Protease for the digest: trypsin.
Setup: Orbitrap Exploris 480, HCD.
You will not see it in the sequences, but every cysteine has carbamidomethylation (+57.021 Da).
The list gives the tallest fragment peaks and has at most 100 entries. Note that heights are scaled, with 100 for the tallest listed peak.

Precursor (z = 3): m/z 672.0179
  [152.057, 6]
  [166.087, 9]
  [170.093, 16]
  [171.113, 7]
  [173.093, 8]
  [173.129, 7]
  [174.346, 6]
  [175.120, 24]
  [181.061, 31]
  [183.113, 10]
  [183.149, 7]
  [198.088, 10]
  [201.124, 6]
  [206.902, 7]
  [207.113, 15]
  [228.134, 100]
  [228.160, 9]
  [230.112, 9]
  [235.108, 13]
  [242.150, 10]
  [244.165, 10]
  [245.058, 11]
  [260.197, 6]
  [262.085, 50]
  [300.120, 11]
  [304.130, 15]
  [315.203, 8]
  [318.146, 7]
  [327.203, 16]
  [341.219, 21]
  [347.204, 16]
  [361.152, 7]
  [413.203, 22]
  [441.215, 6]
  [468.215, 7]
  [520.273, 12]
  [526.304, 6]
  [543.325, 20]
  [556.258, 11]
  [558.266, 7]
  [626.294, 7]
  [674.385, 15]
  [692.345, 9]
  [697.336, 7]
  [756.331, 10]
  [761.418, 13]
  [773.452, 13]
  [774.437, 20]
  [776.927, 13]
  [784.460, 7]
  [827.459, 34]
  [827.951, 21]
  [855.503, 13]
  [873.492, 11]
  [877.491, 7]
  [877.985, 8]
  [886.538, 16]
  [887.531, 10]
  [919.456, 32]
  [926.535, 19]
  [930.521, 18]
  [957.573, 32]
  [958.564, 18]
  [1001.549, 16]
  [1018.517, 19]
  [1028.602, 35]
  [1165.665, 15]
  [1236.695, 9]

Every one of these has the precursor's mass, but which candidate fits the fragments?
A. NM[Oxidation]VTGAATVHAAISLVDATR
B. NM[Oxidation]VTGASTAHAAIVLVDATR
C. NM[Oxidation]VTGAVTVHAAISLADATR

NM[Oxidation]VTGASTAHAAIVLVDATR, candidate B. b and y ion matches: 8 for A, 13 for B and 6 for C.

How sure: almost certain, 99%
Fragment matches:
y1	175.120
b2-CH4SO	198.088
internal-TGA	230.112
b2-NH3	245.058
b2	262.085
y3	347.204
b3	361.152
y6	674.385
y7	773.452
y16²⁺	776.927
y17²⁺	827.459
y8	886.538
y9	957.573
y10	1028.602
y11	1165.665
y12	1236.695